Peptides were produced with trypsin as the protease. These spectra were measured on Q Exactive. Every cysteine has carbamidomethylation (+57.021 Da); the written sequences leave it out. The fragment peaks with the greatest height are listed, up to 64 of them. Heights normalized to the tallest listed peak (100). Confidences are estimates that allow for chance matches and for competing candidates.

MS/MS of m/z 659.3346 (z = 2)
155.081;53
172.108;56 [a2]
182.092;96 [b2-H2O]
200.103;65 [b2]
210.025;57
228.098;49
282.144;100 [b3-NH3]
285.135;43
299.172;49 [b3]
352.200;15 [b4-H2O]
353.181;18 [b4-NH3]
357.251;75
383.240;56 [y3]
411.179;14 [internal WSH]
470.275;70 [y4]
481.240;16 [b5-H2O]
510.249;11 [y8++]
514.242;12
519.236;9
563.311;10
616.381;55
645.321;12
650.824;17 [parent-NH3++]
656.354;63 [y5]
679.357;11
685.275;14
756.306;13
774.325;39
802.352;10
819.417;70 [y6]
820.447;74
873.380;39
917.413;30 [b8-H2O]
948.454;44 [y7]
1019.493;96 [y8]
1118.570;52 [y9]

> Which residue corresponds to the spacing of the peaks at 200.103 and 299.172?
Between the peaks lies a gap of 99.069, matching valine (V), for which the residue mass is 99.068.

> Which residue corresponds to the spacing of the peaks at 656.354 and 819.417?
Subtraction gives 163.063, which matches the residue mass of tyrosine (Y) (163.063).

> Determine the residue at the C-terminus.
That is lysine (K).

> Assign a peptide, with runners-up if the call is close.
QAVAEYWSHVK - near certain, 99%

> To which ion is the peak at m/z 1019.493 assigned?
The ion observed at m/z 1019.493 is y8. It represents the last 8 residues (AEYWSHVK), charge 1+.

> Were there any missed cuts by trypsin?
The peptide contains none.

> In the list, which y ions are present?
y3, y4, y5, y6, y7, y8 and y9.

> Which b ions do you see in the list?
b2 and b3.